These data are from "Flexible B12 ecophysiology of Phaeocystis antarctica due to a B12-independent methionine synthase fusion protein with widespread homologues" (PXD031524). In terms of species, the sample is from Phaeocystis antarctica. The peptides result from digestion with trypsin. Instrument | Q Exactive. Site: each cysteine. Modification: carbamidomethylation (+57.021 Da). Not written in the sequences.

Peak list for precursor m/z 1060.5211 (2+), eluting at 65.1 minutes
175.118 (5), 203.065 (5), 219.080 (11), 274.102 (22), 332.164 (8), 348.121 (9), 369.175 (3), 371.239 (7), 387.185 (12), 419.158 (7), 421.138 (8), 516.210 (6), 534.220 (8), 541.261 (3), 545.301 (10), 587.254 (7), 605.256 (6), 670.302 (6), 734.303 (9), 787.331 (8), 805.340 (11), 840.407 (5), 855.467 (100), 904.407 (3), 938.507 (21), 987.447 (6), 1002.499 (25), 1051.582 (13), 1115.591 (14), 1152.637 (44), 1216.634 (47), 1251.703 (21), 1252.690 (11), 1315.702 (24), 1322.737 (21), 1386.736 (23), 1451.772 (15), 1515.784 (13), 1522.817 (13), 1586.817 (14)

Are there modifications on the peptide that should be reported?
Yes (oxidation on M5 and oxidation on M12).

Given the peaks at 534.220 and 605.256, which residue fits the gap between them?
The match is alanine (A): gap 71.036, residue mass 71.037.

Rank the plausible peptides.
SDALM(+15.99)AEAVTLM(+15.99)PGGVSSPVR - near certain, 99%

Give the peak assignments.
175.118 is y1 +R; 371.239 is y3 +PV; 545.301 is y5 +SS; 855.467 is y9; 1002.499 is y10 +M(+15.99); 1115.591 is y11 +L; 1216.634 is y12 +T; 1315.702 is y13 +V; 1386.736 is y14 +A; 1515.784 is y15 +E; 1586.817 is y16 +A; 203.065 is b2 +SD; 274.102 is b3 +A; 387.185 is b4 +L; 534.220 is b5 +M(+15.99); 605.256 is b6 +A; 734.303 is b7 +E; 805.340 is b8 +A; 904.407 is b9 +V; 938.507 is y10-CH4SO; 1051.582 is y11-CH4SO; 1152.637 is y12-CH4SO; 1251.703 is y13-CH4SO; 1322.737 is y14-CH4SO; 1451.772 is y15-CH4SO; 1522.817 is y16-CH4SO; 369.175 is b4-H2O; 516.210 is b5-H2O; 541.261 is b6-CH4SO; 587.254 is b6-H2O; 670.302 is b7-CH4SO; 787.331 is b8-H2O; 840.407 is b9-CH4SO; 987.447 is b10-H2O; 219.080 is internal M(+15.99)A; 332.164 is internal ALM(+15.99); 348.121 is internal M(+15.99)AE; 419.158 is internal M(+15.99)AEA

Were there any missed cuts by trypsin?
Missed sites: 0.